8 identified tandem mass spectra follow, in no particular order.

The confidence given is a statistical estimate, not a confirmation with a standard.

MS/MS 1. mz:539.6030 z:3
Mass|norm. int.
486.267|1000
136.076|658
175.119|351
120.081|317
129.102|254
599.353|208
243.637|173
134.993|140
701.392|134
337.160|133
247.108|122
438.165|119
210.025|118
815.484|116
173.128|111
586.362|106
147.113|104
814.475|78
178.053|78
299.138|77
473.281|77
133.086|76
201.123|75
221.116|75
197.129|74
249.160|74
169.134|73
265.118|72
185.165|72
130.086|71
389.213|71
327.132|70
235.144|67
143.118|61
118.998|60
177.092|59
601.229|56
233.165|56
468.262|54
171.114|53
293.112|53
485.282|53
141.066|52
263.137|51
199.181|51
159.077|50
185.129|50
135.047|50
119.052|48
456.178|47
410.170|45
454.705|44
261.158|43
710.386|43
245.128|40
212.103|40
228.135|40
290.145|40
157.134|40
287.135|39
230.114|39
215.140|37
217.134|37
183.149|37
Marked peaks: 175.12 [y1 +R], 290.15 [y2 +D], 389.21 [y3 +V], 486.27 [y4 +P], 243.64 [y4²⁺], 599.35 [y5 +L], 293.11 [b2 +EY], 456.18 [b3 +Y], 468.26 [y4-H2O], 710.39 [y6-NH3], 438.17 [b3-H2O], 601.23 [b4-H2O], 265.12 [a2], 141.07 [int(GT-H2O)], 143.12 [int(LG-CO)], 159.08 [int(GT)], 169.13 [int(PV-CO)], 171.11 [int(LG)], 197.13 [int(PV)], 212.10 [int(TQ-H2O)], 230.11 [int(TQ)], 287.14 [int(GTQ)], 299.14 [int(YY-CO)], 327.13 [int(YY)], 136.08 [imm(Y)]
Suggested sequence: EYYYLGTQLPVDR - very strong
Modifications: none | Precursor error: -0.7 ppm | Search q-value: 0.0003 | Species: Saccharomyces cerevisiae | Precursor neutral mass: 1615.787 Da

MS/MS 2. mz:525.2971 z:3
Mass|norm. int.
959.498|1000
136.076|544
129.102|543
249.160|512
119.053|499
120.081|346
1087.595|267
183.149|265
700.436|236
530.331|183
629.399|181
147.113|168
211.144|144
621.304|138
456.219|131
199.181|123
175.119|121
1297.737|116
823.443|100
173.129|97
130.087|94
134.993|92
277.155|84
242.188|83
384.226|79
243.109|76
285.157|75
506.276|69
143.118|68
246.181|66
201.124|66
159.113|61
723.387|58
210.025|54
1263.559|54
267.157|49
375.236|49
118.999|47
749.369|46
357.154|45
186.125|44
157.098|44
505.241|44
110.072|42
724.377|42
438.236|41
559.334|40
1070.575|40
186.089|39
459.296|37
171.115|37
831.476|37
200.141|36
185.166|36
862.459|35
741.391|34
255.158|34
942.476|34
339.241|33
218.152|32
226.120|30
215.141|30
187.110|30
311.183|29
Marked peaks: 175.12 [y1 +R], 375.24 [y3 +IS], 506.28 [y4 +M], 621.30 [y5 +D], 749.37 [y6 +Q], 862.46 [y7 +I], 959.50 [y8 +P], 1087.60 [y9 +K], 1297.74 [y11 +PL], 277.16 [b2 +YI], 942.48 [y8-NH3], 1070.58 [y9-NH3], 249.16 [a2], 339.24 [int(PLK)], 136.08 [imm(Y)]
Suggested sequence: YIPLKPIQDMISR - very strong
Modifications: none | Precursor error: -0.2 ppm | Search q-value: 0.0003 | Species: Saccharomyces cerevisiae | Precursor neutral mass: 1572.869 Da

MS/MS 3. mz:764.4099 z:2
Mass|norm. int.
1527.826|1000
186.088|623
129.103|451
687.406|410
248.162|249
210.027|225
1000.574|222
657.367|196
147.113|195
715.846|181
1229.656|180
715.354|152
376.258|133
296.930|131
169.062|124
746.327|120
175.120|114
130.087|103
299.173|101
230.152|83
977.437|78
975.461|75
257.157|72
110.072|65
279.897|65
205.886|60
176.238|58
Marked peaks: 147.11 [y1 +K], 248.16 [y2 +T], 376.26 [y3 +K], 687.41 [y6 +PVD], 1229.66 [y11], 186.09 [b2 +GQ], 299.17 [b3 +L], 129.10 [y1-H2O], 130.09 [y1-NH3], 230.15 [y2-H2O], 169.06 [b2-NH3], 1527.83 [precursor]
Suggested sequence: GQLNDGQKPVDKTK - very strong
Modifications: none | Precursor error: -0.0 ppm | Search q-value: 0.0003 | Species: Saccharomyces cerevisiae | Precursor neutral mass: 1526.805 Da

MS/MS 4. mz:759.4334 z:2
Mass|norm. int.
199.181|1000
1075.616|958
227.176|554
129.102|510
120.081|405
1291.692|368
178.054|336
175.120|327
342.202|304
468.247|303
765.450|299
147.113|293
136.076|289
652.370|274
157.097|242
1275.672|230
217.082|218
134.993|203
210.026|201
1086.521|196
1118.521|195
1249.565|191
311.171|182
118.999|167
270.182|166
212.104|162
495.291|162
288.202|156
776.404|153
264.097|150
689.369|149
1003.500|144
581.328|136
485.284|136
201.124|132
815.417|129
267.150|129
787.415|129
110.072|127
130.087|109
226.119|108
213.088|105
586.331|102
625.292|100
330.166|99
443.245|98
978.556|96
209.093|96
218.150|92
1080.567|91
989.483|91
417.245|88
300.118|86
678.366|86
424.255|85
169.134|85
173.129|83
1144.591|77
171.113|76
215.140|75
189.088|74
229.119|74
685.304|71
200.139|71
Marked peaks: 147.11 [y1 +K], 218.15 [y2 +A], 468.25 [y4 +SY], 581.33 [y5 +I], 652.37 [y6 +A], 765.45 [y7 +L], 978.56 [y9 +NV], 1075.62 [y10 +P], 1291.69 [y12 +DT], 227.18 [b2 +IL], 342.20 [b3 +D], 443.25 [b4 +T], 129.10 [y1-H2O], 130.09 [y1-NH3], 200.14 [y2-H2O], 201.12 [y2-NH3], 424.26 [y8-NH3²⁺], 199.18 [a2], 189.09 [int(DT-CO)], 212.10 [int(PN)], 217.08 [int(DT)], 229.12 [int(LD)], 311.17 [int(PNV)], 330.17 [int(LDT)], 495.29 [int(PNVLA)], 136.08 [imm(Y)]
Suggested sequence: ILDTPNVLAISYAK - very strong
Modifications: none | Precursor error: +1.4 ppm | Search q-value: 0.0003 | Species: Saccharomyces cerevisiae | Precursor neutral mass: 1516.852 Da

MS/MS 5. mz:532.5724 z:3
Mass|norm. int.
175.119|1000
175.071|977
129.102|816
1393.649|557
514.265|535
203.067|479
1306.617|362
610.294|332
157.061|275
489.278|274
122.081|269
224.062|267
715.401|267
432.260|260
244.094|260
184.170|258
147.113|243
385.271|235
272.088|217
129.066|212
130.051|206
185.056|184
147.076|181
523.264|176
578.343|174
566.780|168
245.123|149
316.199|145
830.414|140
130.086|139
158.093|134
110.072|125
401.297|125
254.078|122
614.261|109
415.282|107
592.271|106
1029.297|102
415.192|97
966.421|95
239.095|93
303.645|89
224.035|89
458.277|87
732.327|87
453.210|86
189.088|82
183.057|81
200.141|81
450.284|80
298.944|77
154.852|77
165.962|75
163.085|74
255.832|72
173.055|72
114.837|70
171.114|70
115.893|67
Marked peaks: 175.12 [y1 +R], 450.28 [y3 +FK], 578.34 [y4 +Q], 715.40 [y5 +H], 523.26 [y8²⁺ +TND], 566.78 [y9²⁺ +S], 610.29 [y10²⁺ +S], 1306.62 [y11 +S], 1393.65 [y12 +S], 203.07 [b2 +DS], 158.09 [y1-NH3], 732.33 [y13-NH3²⁺], 185.06 [b2-H2O], 272.09 [b3-H2O], 175.07 [a2], 189.09 [int(ST)], 110.07 [imm(H)]
Suggested sequence: DSSSSSTNDHQFKR - very strong
Modifications: none | Precursor error: -1.1 ppm | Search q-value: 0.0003 | Species: Saccharomyces cerevisiae | Precursor neutral mass: 1594.695 Da

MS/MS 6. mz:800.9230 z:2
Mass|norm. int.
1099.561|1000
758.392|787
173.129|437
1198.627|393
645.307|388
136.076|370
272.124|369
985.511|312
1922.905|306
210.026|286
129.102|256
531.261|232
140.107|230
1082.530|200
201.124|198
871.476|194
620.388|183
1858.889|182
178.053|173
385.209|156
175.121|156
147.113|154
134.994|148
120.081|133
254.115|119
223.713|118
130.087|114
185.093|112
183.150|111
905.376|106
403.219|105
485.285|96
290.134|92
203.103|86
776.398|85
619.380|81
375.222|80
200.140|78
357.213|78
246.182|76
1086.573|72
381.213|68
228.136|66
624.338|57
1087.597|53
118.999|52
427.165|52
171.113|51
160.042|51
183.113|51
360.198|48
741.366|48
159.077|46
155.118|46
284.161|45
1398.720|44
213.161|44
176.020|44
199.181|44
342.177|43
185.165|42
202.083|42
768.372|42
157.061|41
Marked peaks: 175.12 [y1 +R], 360.20 [y3 +NA], 531.26 [y5 +GN], 645.31 [y6 +N], 758.39 [y7 +L], 871.48 [y8 +I], 985.51 [y9 +N], 1099.56 [y10 +N], 1198.63 [y11 +V], 203.10 [b2 +TT], 290.13 [b3 +S], 403.22 [b4 +L], 741.37 [y7-NH3], 1082.53 [y10-NH3], 185.09 [b2-H2O], 272.12 [b3-H2O], 385.21 [b4-H2O], 375.22 [a4], 173.13 [int(SL-CO)], 183.11 [int(SL-H2O)], 185.17 [int(LV-CO)], 200.14 [int(NI-CO)], 201.12 [int(SL)], 213.16 [int(LV)], 228.14 [int(NI)], 342.18 [int(NNI)]
Suggested sequence: TTSLVNNILNGNNAR - very strong
Modifications: none | Precursor error: -0.9 ppm | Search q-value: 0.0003 | Species: Saccharomyces cerevisiae | Precursor neutral mass: 1599.831 Da

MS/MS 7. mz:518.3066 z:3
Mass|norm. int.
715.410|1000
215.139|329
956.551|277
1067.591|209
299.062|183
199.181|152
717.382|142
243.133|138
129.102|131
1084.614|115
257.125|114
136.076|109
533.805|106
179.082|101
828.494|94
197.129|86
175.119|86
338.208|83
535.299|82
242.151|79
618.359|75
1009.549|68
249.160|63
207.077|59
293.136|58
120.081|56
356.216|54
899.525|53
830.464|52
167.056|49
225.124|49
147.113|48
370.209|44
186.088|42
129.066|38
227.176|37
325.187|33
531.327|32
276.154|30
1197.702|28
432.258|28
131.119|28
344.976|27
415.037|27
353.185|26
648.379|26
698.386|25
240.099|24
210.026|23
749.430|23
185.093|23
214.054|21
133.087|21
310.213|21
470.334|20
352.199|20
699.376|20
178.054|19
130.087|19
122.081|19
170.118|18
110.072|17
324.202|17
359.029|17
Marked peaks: 175.12 [y1 +R], 432.26 [y3 +KE], 531.33 [y4 +V], 618.36 [y5 +S], 715.41 [y6 +P], 828.49 [y7 +L], 899.53 [y8 +A], 956.55 [y9 +G], 1084.61 [y10 +Q], 1197.70 [y11 +I], 243.13 [b2 +EI], 356.22 [b3 +L], 698.39 [y6-NH3], 1067.59 [y10-NH3], 533.81 [y10-H2O²⁺], 225.12 [b2-H2O], 338.21 [b3-H2O], 215.14 [a2], 129.07 [int(GA)], 185.09 [int(PS)], 186.09 [int(QG)], 199.18 [int(IL-CO)], 227.18 [int(IL)], 242.15 [int(IQ)], 257.13 [int(QGA)], 370.21 [int(IQGA)]
Suggested sequence: EILIQGALPSVKER - very strong
Modifications: none | Precursor error: -0.3 ppm | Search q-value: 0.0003 | Species: Saccharomyces cerevisiae | Precursor neutral mass: 1551.898 Da

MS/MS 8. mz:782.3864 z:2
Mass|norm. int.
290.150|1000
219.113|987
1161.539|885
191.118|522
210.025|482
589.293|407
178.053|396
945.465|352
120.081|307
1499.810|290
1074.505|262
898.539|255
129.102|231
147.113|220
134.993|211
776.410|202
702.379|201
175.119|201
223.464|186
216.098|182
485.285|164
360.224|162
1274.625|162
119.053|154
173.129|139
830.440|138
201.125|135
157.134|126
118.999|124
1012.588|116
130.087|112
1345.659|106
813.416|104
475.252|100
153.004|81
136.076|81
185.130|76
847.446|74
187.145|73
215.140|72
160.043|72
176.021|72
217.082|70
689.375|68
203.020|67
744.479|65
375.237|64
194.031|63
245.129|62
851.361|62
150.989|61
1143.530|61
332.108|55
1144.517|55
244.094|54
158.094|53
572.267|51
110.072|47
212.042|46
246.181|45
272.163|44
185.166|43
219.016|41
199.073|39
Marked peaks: 147.11 [y1 +K], 246.18 [y2 +V], 360.22 [y3 +N], 475.25 [y4 +D], 589.29 [y5 +N], 702.38 [y6 +I], 830.44 [y7 +Q], 945.47 [y8 +D], 1074.51 [y9 +E], 1161.54 [y10 +S], 1274.63 [y11 +L], 1345.66 [y12 +A], 219.11 [b2 +AF], 290.15 [b3 +A], 129.10 [y1-H2O], 130.09 [y1-NH3], 572.27 [y5-NH3], 813.42 [y7-NH3], 1143.53 [y10-H2O], 1144.52 [y10-NH3], 191.12 [a2], 157.13 [int(AL-CO)], 173.13 [int(LS-CO)], 185.13 [int(AL)], 199.07 [int(SE-H2O)], 201.13 [int(LS)], 216.10 [int(DQ-CO)], 217.08 [int(SE)], 244.09 [int(DQ)], 272.16 [int(ALS)], 332.11 [int(SED)], 120.08 [imm(F)]
Suggested sequence: AFALSEDQINDNVK - very strong
Modifications: none | Precursor error: +0.4 ppm | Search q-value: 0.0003 | Species: Saccharomyces cerevisiae | Precursor neutral mass: 1562.758 Da

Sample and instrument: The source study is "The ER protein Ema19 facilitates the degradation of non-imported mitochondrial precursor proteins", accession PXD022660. Species listed for the study: Chlamydomonas reinhardtii and Saccharomyces cerevisiae. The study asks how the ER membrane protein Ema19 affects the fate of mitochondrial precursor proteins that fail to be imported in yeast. The digestion used trypsin. MS/MS acquired on Q Exactive HF. Processing: isotope clusters collapsed and converted to charge 1; other peaks left as measured.